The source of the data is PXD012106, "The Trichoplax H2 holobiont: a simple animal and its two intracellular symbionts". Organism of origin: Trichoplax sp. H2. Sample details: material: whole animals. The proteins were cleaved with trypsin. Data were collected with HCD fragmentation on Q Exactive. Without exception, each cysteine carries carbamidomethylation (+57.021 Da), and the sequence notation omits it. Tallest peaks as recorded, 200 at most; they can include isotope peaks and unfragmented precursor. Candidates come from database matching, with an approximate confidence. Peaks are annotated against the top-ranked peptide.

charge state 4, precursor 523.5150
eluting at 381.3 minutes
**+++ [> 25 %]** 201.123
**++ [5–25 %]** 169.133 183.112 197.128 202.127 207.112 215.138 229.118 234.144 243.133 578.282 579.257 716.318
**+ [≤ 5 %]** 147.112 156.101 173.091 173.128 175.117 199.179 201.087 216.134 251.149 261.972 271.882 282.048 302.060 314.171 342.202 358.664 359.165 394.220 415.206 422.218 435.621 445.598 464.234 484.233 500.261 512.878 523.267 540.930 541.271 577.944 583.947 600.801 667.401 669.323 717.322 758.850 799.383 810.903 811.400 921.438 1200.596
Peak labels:
- y1 +K, 147.112
- y2 +S, 234.144
- y4 +TE, 464.234
- y5 +D, 579.257
- y6 +H, 716.318
- y6^2+, 358.664
- y7^2+ +L, 415.206
- y9^2+ +GI, 500.261
- y13^3+, 484.233
- y15^2+ +AV, 810.903
- y15^3+, 540.930
- y16^3+ +E, 583.947
- b2 +DL, 229.118
- b3 +I, 342.202
- y2-18, 216.134
- y3-18^2+, 173.091
- y7-18, 811.400
- a2, 201.123
- int. EA, 201.087
- int. IE-28, 215.138
- int. IE, 243.133
- int. LH, 251.149
- int. IEA, 314.171
- a2 13C, 202.127
- y6^2+ 13C, 359.165
- y6 13C, 717.322
Candidates:
#1 DLIEAVNHAEGILHDTESK (99%)
PTMs: none; Molecular formula: C89H143N25O33; Calculated monoisotopic mass: 2090.0280 Da; Mass error: +1.4 ppm; Cleavages seen: 11 of 18; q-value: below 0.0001; Precursor neutral mass: 2090.031 Da